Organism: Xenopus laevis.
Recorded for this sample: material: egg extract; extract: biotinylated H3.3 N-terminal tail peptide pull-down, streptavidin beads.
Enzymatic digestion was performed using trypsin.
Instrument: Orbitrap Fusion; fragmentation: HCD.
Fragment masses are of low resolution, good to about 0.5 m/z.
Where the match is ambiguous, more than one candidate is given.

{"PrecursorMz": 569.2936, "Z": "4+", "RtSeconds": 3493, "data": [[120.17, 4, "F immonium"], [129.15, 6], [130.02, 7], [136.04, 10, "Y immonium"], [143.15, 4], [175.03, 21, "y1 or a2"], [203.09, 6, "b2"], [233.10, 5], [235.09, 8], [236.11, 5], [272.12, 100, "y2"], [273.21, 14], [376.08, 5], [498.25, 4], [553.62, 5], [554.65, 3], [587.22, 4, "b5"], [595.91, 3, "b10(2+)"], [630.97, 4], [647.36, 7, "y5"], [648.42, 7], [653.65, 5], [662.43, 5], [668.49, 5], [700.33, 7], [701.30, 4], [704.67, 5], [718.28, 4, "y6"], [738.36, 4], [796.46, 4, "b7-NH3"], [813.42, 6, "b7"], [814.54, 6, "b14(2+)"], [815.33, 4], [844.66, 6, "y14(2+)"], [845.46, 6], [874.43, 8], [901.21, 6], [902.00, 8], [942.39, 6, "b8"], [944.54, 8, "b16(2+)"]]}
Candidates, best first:
1. DSIDRLIEFTHTKAPYDPR, 99%
PTMs: none; Formula: C101H156N28O32; Error: +0.5 ppm; Intensity explained: 57%; Cleavages seen: 9 of 18; Source protein: acetyl-CoA carboxylase (acaca.S, A0A1L8H7I7); Residues: 1919-1937